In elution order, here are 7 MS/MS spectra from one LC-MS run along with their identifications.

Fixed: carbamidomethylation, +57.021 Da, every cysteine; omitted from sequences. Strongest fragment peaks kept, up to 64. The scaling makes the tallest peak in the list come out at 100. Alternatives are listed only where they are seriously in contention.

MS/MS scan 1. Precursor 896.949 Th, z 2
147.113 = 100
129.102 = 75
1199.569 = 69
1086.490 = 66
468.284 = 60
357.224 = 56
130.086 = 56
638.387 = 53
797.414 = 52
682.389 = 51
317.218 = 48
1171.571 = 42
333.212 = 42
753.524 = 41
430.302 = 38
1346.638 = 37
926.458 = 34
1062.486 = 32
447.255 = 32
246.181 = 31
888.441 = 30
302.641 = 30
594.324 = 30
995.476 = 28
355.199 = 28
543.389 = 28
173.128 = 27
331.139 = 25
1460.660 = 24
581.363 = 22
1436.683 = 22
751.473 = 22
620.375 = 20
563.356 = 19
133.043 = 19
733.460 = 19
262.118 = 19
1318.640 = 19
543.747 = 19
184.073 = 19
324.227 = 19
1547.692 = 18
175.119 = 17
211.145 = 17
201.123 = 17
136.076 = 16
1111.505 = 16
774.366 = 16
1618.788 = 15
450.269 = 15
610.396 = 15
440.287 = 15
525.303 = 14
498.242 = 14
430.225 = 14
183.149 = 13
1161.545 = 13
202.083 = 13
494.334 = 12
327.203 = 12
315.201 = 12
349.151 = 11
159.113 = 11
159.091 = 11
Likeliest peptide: SLRPIDDECIFNSVK, probability 99%
Elemental formula: C77H125N21O26S
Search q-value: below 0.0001
Protein: Pyruvate dehydrogenase E1 component subunit beta (EmuJ_000956200, A0A068YHS6)
Residues: 269-283
Taxon: Echinococcus multilocularis
Precursor neutral mass: 1791.883 Da
Annotated peaks:
147.113 = 100 y1
129.102 = 75 y1-H2O
1199.569 = 69 b10
1086.490 = 66 b9
468.284 = 60 ?
357.224 = 56 b3
130.086 = 56 y1-NH3
638.387 = 53 ?
797.414 = 52 b7
682.389 = 51 b6
317.218 = 48 ?
1171.571 = 42 a10
333.212 = 42 y3
753.524 = 41 ?
430.302 = 38 ?
1346.638 = 37 b11
926.458 = 34 b8
1062.486 = 32 ?
447.255 = 32 y4
246.181 = 31 y2
888.441 = 30 prec-NH3 2+
302.641 = 30 ?
594.324 = 30 y5
995.476 = 28 ?
355.199 = 28 ?
543.389 = 28 ?
173.128 = 27 a2
331.139 = 25 internal-FNS-H2O
1460.660 = 24 ?
581.363 = 22 ?
1436.683 = 22 y12
751.473 = 22 ?
620.375 = 20 ?
563.356 = 19 ?
133.043 = 19 Imm-C(cam)
733.460 = 19 ?
262.118 = 19 internal-FN
1318.640 = 19 a11
543.747 = 19 b9 2+
184.073 = 19 internal-NS-H2O
324.227 = 19 ?
1547.692 = 18 ?
175.119 = 17 ?
211.145 = 17 internal-PI
201.123 = 17 b2
136.076 = 16 ?
1111.505 = 16 y9
774.366 = 16 b13 2+
1618.788 = 15 ?
450.269 = 15 ?
610.396 = 15 ?
440.287 = 15 ?
525.303 = 14 ?
498.242 = 14 ?
430.225 = 14 y4-NH3
183.149 = 13 internal-PI-CO
1161.545 = 13 ?
202.083 = 13 internal-NS
494.334 = 12 ?
327.203 = 12 ?
315.201 = 12 y3-H2O
349.151 = 11 internal-FNS
159.113 = 11 ?
159.091 = 11 ?

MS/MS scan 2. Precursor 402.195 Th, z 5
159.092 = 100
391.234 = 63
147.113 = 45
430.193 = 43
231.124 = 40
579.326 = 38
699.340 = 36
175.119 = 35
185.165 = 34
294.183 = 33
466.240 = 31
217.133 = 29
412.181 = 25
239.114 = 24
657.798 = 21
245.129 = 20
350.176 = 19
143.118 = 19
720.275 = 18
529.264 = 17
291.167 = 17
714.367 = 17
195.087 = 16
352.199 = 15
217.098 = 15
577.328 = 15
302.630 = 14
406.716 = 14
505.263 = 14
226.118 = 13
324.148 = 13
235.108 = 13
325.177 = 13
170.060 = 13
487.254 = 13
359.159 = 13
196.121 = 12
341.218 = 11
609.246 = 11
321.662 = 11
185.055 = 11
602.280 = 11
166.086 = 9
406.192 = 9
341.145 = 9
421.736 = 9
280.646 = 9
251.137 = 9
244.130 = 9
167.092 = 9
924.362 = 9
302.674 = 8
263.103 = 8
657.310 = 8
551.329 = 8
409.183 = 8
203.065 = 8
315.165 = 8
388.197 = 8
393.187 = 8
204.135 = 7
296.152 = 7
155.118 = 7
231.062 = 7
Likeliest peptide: FDDKAVQDDMKHWPFK, probability 99%
Elemental formula: C92H131N23O26S
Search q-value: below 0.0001
Protein: Heat shock 70 kDa protein 4 (EmuJ_001085400, A0A068YEZ5)
Residues: 78-93
Taxon: Echinococcus multilocularis
Precursor neutral mass: 2005.939 Da
Annotated peaks:
159.092 = 100 Imm-W
391.234 = 63 y3
147.113 = 45 y1
430.193 = 43 internal-DDKA
231.124 = 40 ?
579.326 = 38 ?
699.340 = 36 ?
175.119 = 35 ?
185.165 = 34 ?
294.183 = 33 y2
466.240 = 31 ?
217.133 = 29 ?
412.181 = 25 ?
239.114 = 24 ?
657.798 = 21 y10-NH3 2+
245.129 = 20 ?
350.176 = 19 ?
143.118 = 19 ?
720.275 = 18 ?
529.264 = 17 ?
291.167 = 17 ?
714.367 = 17 y5
195.087 = 16 ?
352.199 = 15 ?
217.098 = 15 ?
577.328 = 15 ?
302.630 = 14 ?
406.716 = 14 ?
505.263 = 14 ?
226.118 = 13 ?
324.148 = 13 ?
235.108 = 13 a2
325.177 = 13 y7 3+
170.060 = 13 ?
487.254 = 13 y7 2+
359.159 = 13 internal-DDK
196.121 = 12 y3 2+
341.218 = 11 ?
609.246 = 11 ?
321.662 = 11 ?
185.055 = 11 ?
602.280 = 11 y9 2+
166.086 = 9 ?
406.192 = 9 ?
341.145 = 9 ?
421.736 = 9 y6 2+
280.646 = 9 y4-NH3 2+
251.137 = 9 ?
244.130 = 9 ?
167.092 = 9 ?
924.362 = 9 ?
302.674 = 8 ?
263.103 = 8 b2
657.310 = 8 y10-H2O 2+
551.329 = 8 ?
409.183 = 8 ?
203.065 = 8 ?
315.165 = 8 internal-DKA
388.197 = 8 ?
393.187 = 8 ?
204.135 = 7 ?
296.152 = 7 ?
155.118 = 7 ?
231.062 = 7 ?

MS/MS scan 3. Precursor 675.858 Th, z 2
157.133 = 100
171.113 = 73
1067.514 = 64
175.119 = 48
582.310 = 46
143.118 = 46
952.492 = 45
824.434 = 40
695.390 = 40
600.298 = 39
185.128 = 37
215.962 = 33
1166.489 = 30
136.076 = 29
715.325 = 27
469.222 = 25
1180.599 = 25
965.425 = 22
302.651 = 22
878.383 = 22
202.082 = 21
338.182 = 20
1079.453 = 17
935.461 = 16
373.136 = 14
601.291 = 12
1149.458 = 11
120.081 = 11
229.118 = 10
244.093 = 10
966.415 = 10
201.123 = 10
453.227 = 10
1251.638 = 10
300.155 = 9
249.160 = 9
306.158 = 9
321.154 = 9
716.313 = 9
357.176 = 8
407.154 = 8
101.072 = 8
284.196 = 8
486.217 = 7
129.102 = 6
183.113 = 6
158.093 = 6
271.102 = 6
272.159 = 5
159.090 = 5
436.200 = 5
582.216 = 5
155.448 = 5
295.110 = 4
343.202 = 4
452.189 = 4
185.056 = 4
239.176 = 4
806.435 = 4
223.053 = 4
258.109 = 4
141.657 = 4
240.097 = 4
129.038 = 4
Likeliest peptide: VALDQEILMYR, probability 99%
Elemental formula: C60H99N15O18S
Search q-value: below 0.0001
Precursor neutral mass: 1349.701 Da
Annotated peaks:
157.133 = 100 ?
171.113 = 73 b2
1067.514 = 64 y8
175.119 = 48 y1
582.310 = 46 y4
143.118 = 46 a2
952.492 = 45 y7
824.434 = 40 y6
695.390 = 40 y5
600.298 = 39 ?
185.128 = 37 ?
215.962 = 33 ?
1166.489 = 30 ?
136.076 = 29 Imm-Y
715.325 = 27 ?
469.222 = 25 y3
1180.599 = 25 y9
965.425 = 22 ?
302.651 = 22 ?
878.383 = 22 ?
202.082 = 21 ?
338.182 = 20 y2
1079.453 = 17 ?
935.461 = 16 y7-NH3
373.136 = 14 internal-DQE
601.291 = 12 ?
1149.458 = 11 ?
120.081 = 11 ?
229.118 = 10 internal-LD
244.093 = 10 internal-DQ
966.415 = 10 ?
201.123 = 10 internal-LD-CO
453.227 = 10 ?
1251.638 = 10 y10
300.155 = 9 internal-ALD
249.160 = 9 ?
306.158 = 9 ?
321.154 = 9 y2-NH3
716.313 = 9 ?
357.176 = 8 internal-LDQ
407.154 = 8 ?
101.072 = 8 Imm-Q
284.196 = 8 b3
486.217 = 7 internal-LDQE
129.102 = 6 ?
183.113 = 6 ?
158.093 = 6 y1-NH3
271.102 = 6 ?
272.159 = 5 ?
159.090 = 5 ?
436.200 = 5 ?
582.216 = 5 ?
155.448 = 5 ?
295.110 = 4 internal-MY
343.202 = 4 ?
452.189 = 4 ?
185.056 = 4 ?
239.176 = 4 ?
806.435 = 4 ?
223.053 = 4 ?
258.109 = 4 internal-QE
141.657 = 4 ?
240.097 = 4 internal-QE-H2O
129.038 = 4 ?
Likely also present: ALSNSYDFFMR, 2+, precursor 675.81. Ions: b2 185.128, b3 272.159, y2 306.158, y3 453.227, y4 600.298, y5 715.325, y6 878.383, y8 1079.453, y9 1166.489

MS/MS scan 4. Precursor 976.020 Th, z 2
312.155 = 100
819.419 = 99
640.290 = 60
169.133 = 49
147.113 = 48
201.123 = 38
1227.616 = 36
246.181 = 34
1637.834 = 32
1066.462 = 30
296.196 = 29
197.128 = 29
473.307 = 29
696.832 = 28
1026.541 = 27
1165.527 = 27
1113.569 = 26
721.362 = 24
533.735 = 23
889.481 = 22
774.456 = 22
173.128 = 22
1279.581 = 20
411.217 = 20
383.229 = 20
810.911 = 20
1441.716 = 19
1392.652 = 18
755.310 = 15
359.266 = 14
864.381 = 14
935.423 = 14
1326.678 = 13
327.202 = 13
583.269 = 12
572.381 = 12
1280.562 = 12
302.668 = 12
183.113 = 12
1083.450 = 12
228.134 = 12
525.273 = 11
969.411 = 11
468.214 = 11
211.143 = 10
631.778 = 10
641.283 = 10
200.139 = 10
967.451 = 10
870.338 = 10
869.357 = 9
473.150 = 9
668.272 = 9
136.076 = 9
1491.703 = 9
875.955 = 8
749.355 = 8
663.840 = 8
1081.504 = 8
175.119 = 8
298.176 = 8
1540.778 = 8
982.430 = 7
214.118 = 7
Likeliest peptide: LSIPVDVNSHDAMVNLVK, probability 99%
Elemental formula: C85H143N23O27S
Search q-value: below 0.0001
Protein: T-complex protein 1 subunit gamma (EmuJ_000872100, A0A068YCU0)
Residues: 140-157
Taxon: Echinococcus multilocularis
Precursor neutral mass: 1950.025 Da
Annotated peaks:
312.155 = 100 internal-PVD
819.419 = 99 y15 2+
640.290 = 60 ?
169.133 = 49 internal-PV-CO
147.113 = 48 y1
201.123 = 38 b2
1227.616 = 36 y11
246.181 = 34 y2
1637.834 = 32 y15
1066.462 = 30 ?
296.196 = 29 b3-H2O
197.128 = 29 internal-PV
473.307 = 29 y4
696.832 = 28 ?
1026.541 = 27 y9
1165.527 = 27 ?
1113.569 = 26 y10
721.362 = 24 y13 2+
533.735 = 23 ?
889.481 = 22 y8
774.456 = 22 y7
173.128 = 22 a2
1279.581 = 20 ?
411.217 = 20 ?
383.229 = 20 ?
810.911 = 20 y15-NH3 2+
1441.716 = 19 y13
1392.652 = 18 ?
755.310 = 15 ?
359.266 = 14 y3
864.381 = 14 ?
935.423 = 14 ?
1326.678 = 13 y12
327.202 = 13 internal-VNL
583.269 = 12 ?
572.381 = 12 y5
1280.562 = 12 ?
302.668 = 12 ?
183.113 = 12 b2-H2O
1083.450 = 12 ?
228.134 = 12 internal-NL
525.273 = 11 ?
969.411 = 11 ?
468.214 = 11 ?
211.143 = 10 internal-IP
631.778 = 10 ?
641.283 = 10 ?
200.139 = 10 internal-NL-CO
967.451 = 10 ?
870.338 = 10 ?
869.357 = 9 ?
473.150 = 9 ?
668.272 = 9 ?
136.076 = 9 ?
1491.703 = 9 ?
875.955 = 8 y16 2+
749.355 = 8 ?
663.840 = 8 y12 2+
1081.504 = 8 ?
175.119 = 8 ?
298.176 = 8 internal-SIP
1540.778 = 8 y14
982.430 = 7 ?
214.118 = 7 internal-VN

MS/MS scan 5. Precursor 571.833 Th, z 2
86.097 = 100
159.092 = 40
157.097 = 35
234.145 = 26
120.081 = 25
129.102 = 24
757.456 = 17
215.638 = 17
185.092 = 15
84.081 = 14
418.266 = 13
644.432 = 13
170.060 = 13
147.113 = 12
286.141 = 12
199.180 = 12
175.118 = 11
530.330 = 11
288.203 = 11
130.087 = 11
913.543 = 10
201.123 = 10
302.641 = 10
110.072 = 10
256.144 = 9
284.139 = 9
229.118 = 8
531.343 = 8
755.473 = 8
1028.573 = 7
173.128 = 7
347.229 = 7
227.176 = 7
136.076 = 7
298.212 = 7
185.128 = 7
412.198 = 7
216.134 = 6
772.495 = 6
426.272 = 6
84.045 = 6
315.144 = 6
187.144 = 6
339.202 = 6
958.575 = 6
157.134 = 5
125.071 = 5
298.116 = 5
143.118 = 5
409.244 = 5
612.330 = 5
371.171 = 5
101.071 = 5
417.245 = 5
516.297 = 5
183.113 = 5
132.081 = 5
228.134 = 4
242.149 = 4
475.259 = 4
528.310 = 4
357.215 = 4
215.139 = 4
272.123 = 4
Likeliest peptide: SPWQLIAISK, probability 99%
Elemental formula: C54H87N13O14
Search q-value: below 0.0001
Protein: Annexin (EmuJ_000041200, A0A087VWP5)
Residues: 231-240
Taxon: Echinococcus multilocularis
Precursor neutral mass: 1141.651 Da
Annotated peaks:
86.097 = 100 Imm-L/I
159.092 = 40 Imm-W
157.097 = 35 a2
234.145 = 26 y2
120.081 = 25 ?
129.102 = 24 y1-H2O
757.456 = 17 ?
215.638 = 17 ?
185.092 = 15 b2
84.081 = 14 Imm-K-NH3
418.266 = 13 y4
644.432 = 13 y6
170.060 = 13 ?
147.113 = 12 y1
286.141 = 12 ?
199.180 = 12 internal-LI-CO
175.118 = 11 ?
530.330 = 11 ?
288.203 = 11 ?
130.087 = 11 y1-NH3
913.543 = 10 ?
201.123 = 10 internal-IS
302.641 = 10 ?
110.072 = 10 ?
256.144 = 9 internal-PW-CO
284.139 = 9 internal-PW
229.118 = 8 ?
531.343 = 8 ?
755.473 = 8 y7-NH3
1028.573 = 7 ?
173.128 = 7 internal-IS-CO
347.229 = 7 y3
227.176 = 7 internal-LI
136.076 = 7 ?
298.212 = 7 internal-LIA
185.128 = 7 internal-IA
412.198 = 7 internal-PWQ
216.134 = 6 y2-H2O
772.495 = 6 y7
426.272 = 6 internal-QLIA
84.045 = 6 Imm-Q-NH3
315.144 = 6 internal-WQ
187.144 = 6 ?
339.202 = 6 ?
958.575 = 6 y8
157.134 = 5 internal-IA-CO
125.071 = 5 ?
298.116 = 5 ?
143.118 = 5 ?
409.244 = 5 ?
612.330 = 5 ?
371.171 = 5 b3
101.071 = 5 Imm-Q
417.245 = 5 ?
516.297 = 5 ?
183.113 = 5 internal-IS-H2O
132.081 = 5 ?
228.134 = 4 ?
242.149 = 4 internal-QL
475.259 = 4 ?
528.310 = 4 y9 2+
357.215 = 4 ?
215.139 = 4 ?
272.123 = 4 ?

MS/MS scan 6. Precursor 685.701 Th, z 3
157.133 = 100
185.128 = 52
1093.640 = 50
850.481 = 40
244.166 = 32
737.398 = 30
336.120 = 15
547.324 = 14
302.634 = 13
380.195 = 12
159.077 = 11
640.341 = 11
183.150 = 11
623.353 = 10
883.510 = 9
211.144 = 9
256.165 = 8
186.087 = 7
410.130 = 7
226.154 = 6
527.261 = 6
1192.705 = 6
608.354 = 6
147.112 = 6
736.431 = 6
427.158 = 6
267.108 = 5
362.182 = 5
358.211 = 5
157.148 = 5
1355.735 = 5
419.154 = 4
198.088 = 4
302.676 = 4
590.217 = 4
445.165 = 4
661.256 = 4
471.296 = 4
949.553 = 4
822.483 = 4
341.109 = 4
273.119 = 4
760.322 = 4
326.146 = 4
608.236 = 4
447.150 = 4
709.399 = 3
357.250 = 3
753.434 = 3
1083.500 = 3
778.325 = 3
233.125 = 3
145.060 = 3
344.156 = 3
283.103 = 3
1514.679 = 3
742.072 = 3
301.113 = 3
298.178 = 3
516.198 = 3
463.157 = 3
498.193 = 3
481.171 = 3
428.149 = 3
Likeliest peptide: AIASGQGDYVPIFLHEIPK, probability 99%
Elemental formula: C96H147N23O27
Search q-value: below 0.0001
Protein: Acetyl coenzyme A hydrolase transferase (EmuJ_001087900, A0A068YM40)
Residues: 121-139
Taxon: Echinococcus multilocularis
Precursor neutral mass: 2054.081 Da
Annotated peaks:
157.133 = 100 a2
185.128 = 52 b2
1093.640 = 50 y9
850.481 = 40 ?
244.166 = 32 y2
737.398 = 30 internal-PIFLHE
336.120 = 15 internal-GDY
547.324 = 14 y9 2+
302.634 = 13 ?
380.195 = 12 internal-LHE
159.077 = 11 internal-AS
640.341 = 11 ?
183.150 = 11 internal-PI-CO
623.353 = 10 y5
883.510 = 9 y7
211.144 = 9 internal-PI
256.165 = 8 b3
186.087 = 7 internal-GQ
410.130 = 7 ?
226.154 = 6 y2-H2O
527.261 = 6 internal-FLHE
1192.705 = 6 y10
608.354 = 6 internal-PIFLH
147.112 = 6 y1
736.431 = 6 y6
427.158 = 6 ?
267.108 = 5 internal-HE
362.182 = 5 internal-LHE-H2O
358.211 = 5 internal-PIF
157.148 = 5 ?
1355.735 = 5 ?
419.154 = 4 ?
198.088 = 4 ?
302.676 = 4 ?
590.217 = 4 ?
445.165 = 4 ?
661.256 = 4 ?
471.296 = 4 internal-PIFL
949.553 = 4 ?
822.483 = 4 ?
341.109 = 4 ?
273.119 = 4 internal-SGQ
760.322 = 4 ?
326.146 = 4 ?
608.236 = 4 ?
447.150 = 4 ?
709.399 = 3 ?
357.250 = 3 y3
753.434 = 3 ?
1083.500 = 3 ?
778.325 = 3 ?
233.125 = 3 ?
145.060 = 3 internal-SG
344.156 = 3 internal-ASGQ
283.103 = 3 ?
1514.679 = 3 ?
742.072 = 3 ?
301.113 = 3 internal-QGD
298.178 = 3 ?
516.198 = 3 ?
463.157 = 3 ?
498.193 = 3 ?
481.171 = 3 ?
428.149 = 3 ?

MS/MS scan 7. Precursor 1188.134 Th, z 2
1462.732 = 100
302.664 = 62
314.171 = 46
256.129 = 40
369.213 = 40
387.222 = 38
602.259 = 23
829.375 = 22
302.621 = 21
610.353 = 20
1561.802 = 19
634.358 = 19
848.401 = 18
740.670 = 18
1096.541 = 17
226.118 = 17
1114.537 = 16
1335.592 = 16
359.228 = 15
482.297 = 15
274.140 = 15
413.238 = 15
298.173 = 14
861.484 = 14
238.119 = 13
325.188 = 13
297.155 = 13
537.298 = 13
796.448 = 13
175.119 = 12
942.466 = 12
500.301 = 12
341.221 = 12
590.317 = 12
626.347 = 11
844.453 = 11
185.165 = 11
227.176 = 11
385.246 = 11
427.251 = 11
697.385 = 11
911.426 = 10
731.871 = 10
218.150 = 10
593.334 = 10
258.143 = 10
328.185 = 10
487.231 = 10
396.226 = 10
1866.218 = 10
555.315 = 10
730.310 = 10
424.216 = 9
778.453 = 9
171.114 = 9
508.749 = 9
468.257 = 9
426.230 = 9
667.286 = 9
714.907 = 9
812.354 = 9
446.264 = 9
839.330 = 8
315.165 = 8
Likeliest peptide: ATTLIGASVVPGAFNDQVLTAMAK, probability 90%
Elemental formula: C105H175N27O33S
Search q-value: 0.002
Protein: Malic enzyme (EmuJ_001145700, A0A068YNF1)
Residues: 443-466
Taxon: Echinococcus multilocularis
Precursor neutral mass: 2374.253 Da
Annotated peaks:
1462.732 = 100 y14
302.664 = 62 ?
314.171 = 46 ?
256.129 = 40 b3-H2O
369.213 = 40 b4-H2O
387.222 = 38 b4
602.259 = 23 internal-PGAFND
829.375 = 22 ?
302.621 = 21 ?
610.353 = 20 b7-H2O
1561.802 = 19 y15
634.358 = 19 y6
848.401 = 18 ?
740.670 = 18 ?
1096.541 = 17 ?
226.118 = 17 internal-PGA
1114.537 = 16 ?
1335.592 = 16 ?
359.228 = 15 a4
482.297 = 15 b5-H2O
274.140 = 15 b3
413.238 = 15 ?
298.173 = 14 ?
861.484 = 14 y8
238.119 = 13 ?
325.188 = 13 internal-VPGA
297.155 = 13 ?
537.298 = 13 ?
796.448 = 13 b9-H2O
175.119 = 12 ?
942.466 = 12 ?
500.301 = 12 ?
341.221 = 12 ?
590.317 = 12 ?
626.347 = 11 ?
844.453 = 11 y8-NH3
185.165 = 11 ?
227.176 = 11 ?
385.246 = 11 internal-TLIG
427.251 = 11 ?
697.385 = 11 b8-H2O
911.426 = 10 ?
731.871 = 10 y14 2+
218.150 = 10 y2
593.334 = 10 ?
258.143 = 10 internal-ASV
328.185 = 10 ?
487.231 = 10 internal-PGAFN
396.226 = 10 ?
1866.218 = 10 ?
555.315 = 10 ?
730.310 = 10 ?
424.216 = 9 ?
778.453 = 9 ?
171.114 = 9 ?
508.749 = 9 ?
468.257 = 9 ?
426.230 = 9 ?
667.286 = 9 ?
714.907 = 9 ?
812.354 = 9 ?
446.264 = 9 ?
839.330 = 8 ?
315.165 = 8 internal-GASV

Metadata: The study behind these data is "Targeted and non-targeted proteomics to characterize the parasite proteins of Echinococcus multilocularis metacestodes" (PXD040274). Biological source: Echinococcus multilocularis. Recorded for this sample: material: metacestode vesicle tissue; method: nanoLC C18, Q Exactive, data-dependent label-free. Protease used: trypsin. Fragmented using HCD.